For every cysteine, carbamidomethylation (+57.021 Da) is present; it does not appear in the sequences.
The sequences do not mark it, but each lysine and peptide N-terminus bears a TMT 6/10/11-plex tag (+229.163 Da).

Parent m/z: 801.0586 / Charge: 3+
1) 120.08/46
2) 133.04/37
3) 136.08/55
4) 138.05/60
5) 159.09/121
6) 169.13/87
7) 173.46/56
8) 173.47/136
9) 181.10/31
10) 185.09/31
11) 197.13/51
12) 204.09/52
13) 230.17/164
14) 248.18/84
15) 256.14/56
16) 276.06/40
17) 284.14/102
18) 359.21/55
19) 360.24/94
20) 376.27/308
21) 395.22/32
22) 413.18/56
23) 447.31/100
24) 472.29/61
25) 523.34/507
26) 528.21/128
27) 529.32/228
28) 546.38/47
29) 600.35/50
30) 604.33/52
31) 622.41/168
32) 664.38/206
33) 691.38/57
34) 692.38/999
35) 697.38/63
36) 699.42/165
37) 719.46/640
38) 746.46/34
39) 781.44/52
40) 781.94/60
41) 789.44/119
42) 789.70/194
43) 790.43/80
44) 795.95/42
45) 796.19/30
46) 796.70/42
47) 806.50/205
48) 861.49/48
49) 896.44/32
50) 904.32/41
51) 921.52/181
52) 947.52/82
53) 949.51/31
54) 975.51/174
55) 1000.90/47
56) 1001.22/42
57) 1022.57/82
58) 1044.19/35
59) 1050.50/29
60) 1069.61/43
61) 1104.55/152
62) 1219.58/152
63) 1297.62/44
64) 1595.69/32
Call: EIGYPWEDCTDSPVFK
Conf.: 0.90
Molecular formula: C104[13C]8H163N21[15N]2O33S | Monoisotopic mass: 2400.1713 Da | Explained intensity: 73% | Cleavages seen: 14 of 15 | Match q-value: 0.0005 | Species: Chaetomium thermophilum | Observed mass: 2400.154 Da
Marked peaks:
- 376.27: y1
- 523.34: y2
- 622.41: y3
- 719.46: y4
- 360.24: y4^2
- 806.50: y5
- 921.52: y6
- 1022.57: y7
- 1297.62: y9
- 359.21: b1
- 472.29: b2
- 529.32: b3
- 692.38: b4
- 975.51: b6
- 1104.55: b7
- 1219.58: b8
- 1595.69: b11
- 664.38: a4
- 947.52: a6
- 169.13: int. PV-CO
- 185.09: int. SP
- 197.13: int. PV
- 256.14: int. PW-CO
- 276.06: int. DC
- 284.14: int. PW
- 413.18: int. PWE
- 528.21: int. PWED
- 120.08: imm. F
- 133.04: imm. C(cam)
- 136.08: imm. Y
- 159.09: imm. W
- 230.17: intact tag
Probable second peptide in the scan: LAEGVPTATPISLDVTNDQALDAEVAK, charge 4, m/z 799.94; its peaks: y2 447.31, y3 546.38, b4 600.35, b5 699.42, y5 746.46, y6 861.49, b9 1069.61

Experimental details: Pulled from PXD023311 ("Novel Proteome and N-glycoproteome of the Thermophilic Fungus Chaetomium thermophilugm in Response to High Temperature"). The sample originates from Thermochaetoides thermophila. Conditions of this sample: strain: CGMCC 3.17990; material: mycelium; medium: CCM medium; time: 3 days growth; temperature: 30, 50 and 55 °C mixed in one TMT set; fraction: 12. Cleaved with trypsin. The fragmentation method was HCD, and the measurements were made on Q Exactive Plus.